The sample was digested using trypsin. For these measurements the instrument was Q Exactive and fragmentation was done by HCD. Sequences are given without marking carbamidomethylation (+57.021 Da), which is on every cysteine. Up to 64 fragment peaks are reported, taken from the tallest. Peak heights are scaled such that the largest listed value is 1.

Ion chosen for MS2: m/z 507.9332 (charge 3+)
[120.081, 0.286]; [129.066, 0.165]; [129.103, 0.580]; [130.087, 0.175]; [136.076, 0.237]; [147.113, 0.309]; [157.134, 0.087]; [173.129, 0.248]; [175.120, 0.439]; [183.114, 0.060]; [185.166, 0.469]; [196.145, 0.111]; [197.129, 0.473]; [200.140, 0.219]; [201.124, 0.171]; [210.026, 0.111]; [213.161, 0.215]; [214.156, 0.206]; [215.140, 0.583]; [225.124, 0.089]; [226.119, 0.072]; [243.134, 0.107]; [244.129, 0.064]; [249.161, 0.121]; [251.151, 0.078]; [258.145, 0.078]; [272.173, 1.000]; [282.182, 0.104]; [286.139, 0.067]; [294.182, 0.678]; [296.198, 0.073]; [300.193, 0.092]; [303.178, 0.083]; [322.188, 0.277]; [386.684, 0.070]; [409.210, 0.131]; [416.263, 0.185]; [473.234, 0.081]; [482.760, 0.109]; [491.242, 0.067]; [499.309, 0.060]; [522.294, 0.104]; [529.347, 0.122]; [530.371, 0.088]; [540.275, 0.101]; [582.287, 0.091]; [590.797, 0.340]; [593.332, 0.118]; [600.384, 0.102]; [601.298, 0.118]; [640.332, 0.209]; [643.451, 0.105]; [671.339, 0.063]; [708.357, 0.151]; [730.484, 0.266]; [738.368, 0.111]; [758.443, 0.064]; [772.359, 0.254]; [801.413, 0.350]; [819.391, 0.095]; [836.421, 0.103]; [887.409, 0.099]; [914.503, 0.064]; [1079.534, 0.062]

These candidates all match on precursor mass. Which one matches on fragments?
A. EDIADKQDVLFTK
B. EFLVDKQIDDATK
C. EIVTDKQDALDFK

Final answer: C, EIVTDKQDALDFK. The number of matched b and y ions is 1 for A, 1 for B and 13 for C.

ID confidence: 99%
Labelled peaks: y1 +K at 147.11 | y2 +F at 294.18 | y3 +D at 409.21 | y4 +L at 522.29 | y5 +A at 593.33 | y6 +D at 708.36 | y7 +Q at 836.42 | y8++ +K at 482.76 | y9 +D at 1079.53 | y9++ at 540.28 | y10++ +T at 590.80 | y11++ +V at 640.33 | b2 +EI at 243.13 | y1-H2O at 129.10 | y1-NH3 at 130.09 | y7-NH3 at 819.39 | y10-NH3++ at 582.29 | b2-H2O at 225.12 | a2 at 215.14 | internal TDKQ at 473.23 | imm F at 120.08